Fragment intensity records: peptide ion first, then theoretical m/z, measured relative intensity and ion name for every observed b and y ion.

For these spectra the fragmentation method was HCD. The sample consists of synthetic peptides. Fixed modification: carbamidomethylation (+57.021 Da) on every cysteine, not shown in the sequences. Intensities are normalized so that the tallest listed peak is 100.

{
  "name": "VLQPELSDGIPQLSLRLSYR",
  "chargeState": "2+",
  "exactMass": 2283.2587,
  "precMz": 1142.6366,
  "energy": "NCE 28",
  "peaks": [[175.12,4.61,"y1"],[213.16,0.83,"b2"],[341.22,2.35,"b3"],[425.21,0.87,"y3"],[538.30,1.27,"y4"],[616.86,1.45,"y10(2+)"],[680.40,1.13,"b6"],[701.91,100.00,"y12(2+)"],[759.43,1.09,"y13(2+)"],[859.48,9.58,"y15(2+)"],[882.46,11.63,"b8"],[939.48,1.01,"b9"],[972.53,10.95,"y17(2+)"],[1036.56,2.47,"y18(2+)"],[1052.56,2.93,"b10"],[1232.71,2.91,"y10"],[1402.82,14.45,"y12"]]
}

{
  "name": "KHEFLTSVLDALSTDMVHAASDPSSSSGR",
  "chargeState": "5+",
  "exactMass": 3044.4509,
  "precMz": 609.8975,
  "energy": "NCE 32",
  "peaks": [[175.12,7.88,"y1"],[232.14,7.70,"y2"],[247.12,6.17,"y5(2+)"],[266.16,5.67,"b2"],[319.17,30.52,"y3"],[328.18,4.67,"b5(2+)"],[339.16,15.70,"y7(2+)"],[395.20,5.15,"b3"],[406.20,49.49,"y4"],[422.22,5.97,"b7(2+)"],[471.76,16.25,"b8(2+)"],[493.24,100.00,"y5"],[528.30,8.36,"b9(2+)"],[542.27,3.71,"b4"],[579.76,10.66,"y12(2+)"],[580.27,42.38,"y6"],[585.81,42.94,"b10(2+)"],[621.33,28.91,"b11(2+)"],[629.29,5.13,"y13(2+)"],[655.36,12.38,"b5"],[677.32,39.18,"y7"],[677.87,5.58,"b12(2+)"],[756.40,8.08,"b6"],[802.85,7.86,"y16(2+)"],[843.44,19.20,"b7"],[846.37,25.22,"y17(2+)"],[879.38,8.09,"y9"],[902.91,4.08,"y18(2+)"],[942.50,30.83,"b8"],[950.42,6.99,"y10"],[995.94,3.16,"y20(2+)"],[1021.45,9.39,"y11"],[1055.59,4.45,"b9"],[1158.51,6.73,"y12"],[1185.08,4.22,"b22(2+)"],[1241.65,14.11,"b11"]]
}

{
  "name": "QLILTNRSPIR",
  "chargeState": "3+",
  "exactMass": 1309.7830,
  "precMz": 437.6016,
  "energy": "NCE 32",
  "peaks": [[175.12,21.30,"y1"],[193.13,0.77,"y3(2+)"],[236.65,0.22,"y4(2+)"],[242.15,3.05,"b2"],[288.20,0.67,"y2"],[314.70,1.25,"y5(2+)"],[355.23,0.92,"b3"],[371.72,7.04,"y6(2+)"],[385.26,5.97,"y3"],[422.24,54.98,"y7(2+)"],[463.77,0.67,"b8(2+)"],[468.32,0.18,"b4"],[472.29,8.43,"y4"],[478.79,100.00,"y8(2+)"],[535.33,98.68,"y9(2+)"],[568.84,0.23,"b10(2+)"],[591.87,13.00,"y10(2+)"],[843.48,0.39,"y7"]]
}

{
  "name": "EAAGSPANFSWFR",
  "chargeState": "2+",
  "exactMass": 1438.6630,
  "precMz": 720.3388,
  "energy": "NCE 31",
  "peaks": [[175.12,11.35,"y1"],[201.09,20.95,"b2"],[272.12,4.06,"b3"],[322.19,8.22,"y2"],[329.15,1.96,"b4"],[416.18,3.34,"b5"],[508.27,6.92,"y3"],[512.75,25.20,"y8(2+)"],[556.27,3.30,"y9(2+)"],[584.27,0.37,"b7"],[595.30,19.69,"y4"],[742.37,15.55,"y5"],[856.41,25.15,"y6"],[927.45,15.11,"y7"],[1024.50,100.00,"y8"],[1111.53,10.46,"y9"],[1168.55,20.68,"y10"],[1239.59,10.27,"y11"],[1310.63,0.44,"y12"]]
}

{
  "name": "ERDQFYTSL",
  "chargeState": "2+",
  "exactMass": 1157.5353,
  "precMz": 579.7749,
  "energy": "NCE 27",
  "peaks": [[132.10,27.98,"y1"],[219.13,97.22,"y2"],[265.12,4.44,"b4(2+)"],[286.15,1.80,"b2"],[320.18,22.46,"y3"],[338.66,3.03,"b5(2+)"],[401.18,3.64,"b3"],[420.19,8.83,"b6(2+)"],[470.71,20.29,"b7(2+)"],[483.24,3.18,"y4"],[514.23,3.41,"b8(2+)"],[529.24,12.35,"b4"],[676.30,55.37,"b5"],[839.37,97.51,"b6"],[940.42,100.00,"b7"],[1027.45,38.21,"b8"]]
}

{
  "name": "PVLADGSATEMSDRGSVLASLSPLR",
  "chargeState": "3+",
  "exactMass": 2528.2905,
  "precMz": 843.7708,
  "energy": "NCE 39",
  "peaks": [[175.12,52.49,"y1"],[197.13,100.00,"b2"],[310.21,26.03,"b3"],[381.25,5.26,"b4"],[385.26,15.89,"y3"],[472.29,10.80,"y4"],[628.38,50.05,"y12(2+)"],[672.40,10.91,"y6"],[685.89,6.74,"y13(2+)"],[743.44,10.17,"y7"],[794.93,14.28,"y15(2+)"],[856.53,10.55,"y8"],[909.97,11.11,"y17(2+)"],[945.49,7.73,"y18(2+)"],[989.01,8.97,"y19(2+)"],[1017.52,62.01,"y20(2+)"],[1075.03,29.25,"y21(2+)"],[1099.65,14.90,"y11"],[1110.55,42.16,"y22(2+)"],[1167.09,36.74,"y23(2+)"],[1216.63,5.23,"y24(2+)"]]
}

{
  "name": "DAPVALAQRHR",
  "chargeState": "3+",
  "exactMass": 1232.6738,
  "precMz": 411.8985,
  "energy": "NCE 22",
  "peaks": [[175.12,2.21,"y1"],[187.07,13.82,"b2"],[284.12,1.26,"b3"],[298.67,0.15,"y4(2+)"],[312.18,0.45,"y2"],[334.19,1.26,"y5(2+)"],[383.19,0.30,"b4"],[390.73,3.30,"y6(2+)"],[426.25,28.10,"y7(2+)"],[454.23,0.17,"b5"],[468.28,0.07,"y3"],[475.79,22.95,"y8(2+)"],[524.31,100.00,"y9(2+)"]]
}

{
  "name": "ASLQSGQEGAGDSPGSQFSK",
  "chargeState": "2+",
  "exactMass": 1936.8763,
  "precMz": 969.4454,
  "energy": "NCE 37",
  "peaks": [[147.11,9.36,"y1"],[159.08,6.77,"b2"],[234.14,21.01,"y2"],[272.16,5.41,"b3"],[381.21,26.78,"y3"],[400.22,7.47,"b4"],[487.25,3.45,"b5"],[509.27,12.61,"y4"],[544.27,3.55,"b6"],[596.30,14.65,"y5"],[653.33,9.36,"y6"],[672.33,2.26,"b7"],[750.38,100.00,"y7"],[801.37,3.54,"b8"],[837.41,57.67,"y8"],[952.44,7.37,"y9"],[1009.46,26.93,"y10"],[1080.50,8.61,"y11"],[1101.48,0.90,"b12"],[1137.52,28.61,"y12"],[1266.56,9.67,"y13"],[1394.62,1.43,"y14"],[1451.64,6.74,"y15"],[1538.67,6.92,"y16"]]
}

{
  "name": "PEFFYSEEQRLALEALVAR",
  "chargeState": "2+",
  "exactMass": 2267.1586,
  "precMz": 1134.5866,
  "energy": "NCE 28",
  "peaks": [[175.12,34.16,"y1"],[227.10,5.95,"b2"],[374.17,5.51,"b3"],[529.35,43.73,"y5"],[620.38,20.00,"y11(2+)"],[684.90,18.43,"y12(2+)"],[771.47,4.98,"y7"],[842.51,6.56,"y8"],[905.94,29.57,"b15(2+)"],[955.59,17.32,"y9"],[962.48,9.11,"b16(2+)"],[1021.54,100.00,"y17(2+)"],[1239.75,18.24,"y11"]]
}

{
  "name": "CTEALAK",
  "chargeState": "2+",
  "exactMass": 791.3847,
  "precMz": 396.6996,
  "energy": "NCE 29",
  "peaks": [[147.11,100.00,"y1"],[218.15,62.01,"y2"],[262.09,11.64,"b2"],[331.23,14.59,"y3"],[402.27,38.26,"y4"],[462.17,13.51,"b4"],[531.31,47.05,"y5"],[632.36,43.46,"y6"]]
}

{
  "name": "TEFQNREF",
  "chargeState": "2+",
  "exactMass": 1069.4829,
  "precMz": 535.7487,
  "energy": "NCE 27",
  "peaks": [[166.09,6.94,"y1"],[231.10,55.22,"b2"],[295.13,0.69,"y2"],[347.17,0.77,"y5(2+)"],[378.17,4.52,"b3"],[388.69,0.88,"b6(2+)"],[420.70,18.02,"y6(2+)"],[451.23,4.91,"y3"],[453.21,3.70,"b7(2+)"],[485.22,1.15,"y7(2+)"],[506.22,1.09,"b4"],[565.27,24.17,"y4"],[693.33,33.40,"y5"],[776.37,3.08,"b6"],[840.40,100.00,"y6"],[905.41,4.38,"b7"],[969.44,5.94,"y7"]]
}

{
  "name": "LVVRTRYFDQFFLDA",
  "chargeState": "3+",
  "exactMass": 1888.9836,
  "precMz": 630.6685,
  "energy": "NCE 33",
  "peaks": [[205.08,45.19,"y2"],[213.16,3.23,"b2"],[318.17,3.93,"y3"],[363.24,1.11,"b6(2+)"],[575.82,56.25,"b9(2+)"],[639.85,45.21,"b10(2+)"],[713.39,73.00,"b11(2+)"],[786.92,100.00,"b12(2+)"],[843.46,40.94,"b13(2+)"],[900.98,37.82,"b14(2+)"]]
}

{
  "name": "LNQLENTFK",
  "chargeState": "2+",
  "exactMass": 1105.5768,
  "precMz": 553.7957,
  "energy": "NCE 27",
  "peaks": [[147.11,13.64,"y1"],[228.13,65.67,"b2"],[294.18,14.69,"y2"],[356.19,39.01,"b3"],[395.23,10.29,"y3"],[440.23,14.71,"y7(2+)"],[469.28,6.79,"b4"],[497.25,26.20,"y8(2+)"],[509.27,30.59,"y4"],[598.32,1.64,"b5"],[638.31,89.31,"y5"],[751.40,100.00,"y6"],[813.41,1.68,"b7"],[879.46,98.39,"y7"],[993.50,39.04,"y8"]]
}

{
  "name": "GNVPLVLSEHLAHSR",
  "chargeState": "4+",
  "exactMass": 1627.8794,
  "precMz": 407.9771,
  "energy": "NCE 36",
  "peaks": [[172.07,88.82,"b2"],[175.12,34.96,"y1"],[262.15,16.13,"y2"],[271.14,10.61,"b3"],[360.70,48.41,"y6(2+)"],[399.21,38.87,"y3"],[425.22,4.10,"y7(2+)"],[468.74,37.62,"y8(2+)"],[470.25,100.00,"y4"],[481.28,4.03,"b5"],[525.28,30.88,"y9(2+)"],[574.81,14.12,"y10(2+)"],[583.33,87.89,"y5"],[631.35,5.22,"y11(2+)"],[720.39,42.80,"y6"],[849.43,14.62,"y7"],[936.46,43.92,"y8"],[1049.55,14.59,"y9"]]
}